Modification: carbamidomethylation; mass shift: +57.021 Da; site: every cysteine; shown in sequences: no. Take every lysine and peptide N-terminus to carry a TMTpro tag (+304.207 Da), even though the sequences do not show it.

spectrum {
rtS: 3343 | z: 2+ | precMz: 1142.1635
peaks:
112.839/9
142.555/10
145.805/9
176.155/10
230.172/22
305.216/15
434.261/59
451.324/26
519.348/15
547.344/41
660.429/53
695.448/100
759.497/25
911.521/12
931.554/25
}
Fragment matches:
451.324 y1
695.448 y3
911.521 y5
434.261 b1
547.344 b2
660.429 b3
759.497 b4
931.554 b6
519.348 a2
305.216 cleaved tag
Shortlist: {"EILVGDVGATITDPFK": 0.99}
Calculated monoisotopic mass: 2282.3019 Da | Precursor error: +4.6 ppm | Intensity explained: 86% | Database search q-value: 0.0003 | Protein: Destrin (Dstn, Q9R0P5) | Location: 54-69 | Organism: Mus musculus | Order not fixed by the main ion series: G5-D6, V7-I11, T12-D13, P14-F15

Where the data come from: The specimen is from Mus musculus. Recorded for this sample: material: medial prefrontal cortex. Proteins were subjected to digestion with trypsin. MS instrument: Orbitrap Fusion Lumos.